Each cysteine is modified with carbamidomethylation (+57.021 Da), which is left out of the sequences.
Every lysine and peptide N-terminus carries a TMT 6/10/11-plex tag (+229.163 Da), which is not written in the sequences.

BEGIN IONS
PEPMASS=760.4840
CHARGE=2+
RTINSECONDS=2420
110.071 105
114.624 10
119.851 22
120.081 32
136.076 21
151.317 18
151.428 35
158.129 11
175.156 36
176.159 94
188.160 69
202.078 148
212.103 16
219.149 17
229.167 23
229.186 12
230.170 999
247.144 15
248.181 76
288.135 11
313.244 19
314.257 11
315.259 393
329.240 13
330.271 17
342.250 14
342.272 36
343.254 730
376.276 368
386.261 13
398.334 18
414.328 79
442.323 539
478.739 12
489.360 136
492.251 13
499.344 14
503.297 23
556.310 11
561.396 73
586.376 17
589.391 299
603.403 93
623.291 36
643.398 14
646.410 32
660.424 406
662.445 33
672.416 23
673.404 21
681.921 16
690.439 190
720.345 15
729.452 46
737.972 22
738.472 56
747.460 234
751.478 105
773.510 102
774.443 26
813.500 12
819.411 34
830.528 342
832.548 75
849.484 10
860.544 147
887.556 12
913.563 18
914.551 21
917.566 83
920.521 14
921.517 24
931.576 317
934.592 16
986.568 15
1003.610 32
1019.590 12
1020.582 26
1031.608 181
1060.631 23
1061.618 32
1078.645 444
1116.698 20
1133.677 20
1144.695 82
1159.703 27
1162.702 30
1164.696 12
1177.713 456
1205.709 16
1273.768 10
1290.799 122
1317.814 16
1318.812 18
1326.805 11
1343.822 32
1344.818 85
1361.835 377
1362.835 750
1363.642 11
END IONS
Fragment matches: 376.276 y1 +K; 489.360 y2 +L; 603.403 y3 +N; 660.424 y4 +G; 773.510 y5 +I; 830.528 y6 +G; 931.576 y7 +T; 1078.645 y8 +F; 1177.713 y9 +V; 343.254 b1 +I; 442.323 b2 +V; 589.391 b3 +F; 690.439 b4 +T; 747.460 b5 +G; 860.544 b6 +I; 917.566 b7 +G; 1031.608 b8 +N; 1144.695 b9 +L; 586.376 y3-NH3; 643.398 y4-NH3; 813.500 y6-NH3; 913.563 y7-H2O; 914.551 y7-NH3; 1060.631 y8-H2O; 1061.618 y8-NH3; 1159.703 y9-H2O; 729.452 b5-H2O; 315.259 a1; 414.328 a2; 561.396 a3; 662.445 a4; 832.548 a6; 1003.610 a8; 1116.698 a9; 751.478 parent-H2O++; 219.149 internal VF-CO; 247.144 internal VF; 120.081 immonium F; 230.170 tag ion
Candidates:
  IVFTGIGNLK (confident)
Precursor mass error: -0.3 ppm | Intensity explained: 72% | Bond coverage: 9 of 9 | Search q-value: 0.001 | Protein match: Efflux RND transporter periplasmic adaptor subunit (EU348_06045, A0A411DK79) | Residues: 356-365 | Measured neutral mass: 1518.953 Da

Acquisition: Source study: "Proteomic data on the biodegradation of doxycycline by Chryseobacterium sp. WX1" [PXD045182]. Species: Chryseobacterium sp. P567. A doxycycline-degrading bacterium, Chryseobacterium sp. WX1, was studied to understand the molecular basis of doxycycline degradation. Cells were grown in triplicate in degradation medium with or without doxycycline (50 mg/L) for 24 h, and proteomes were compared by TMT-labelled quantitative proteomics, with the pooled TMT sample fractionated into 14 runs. Conditions of this sample: strain: WX1; material: cells; time: 24 h; medium: doxycycline degradation medium. Cleavage enzyme: trypsin. The measurements used Orbitrap Exploris 480 as the mass spectrometer and HCD for fragmentation.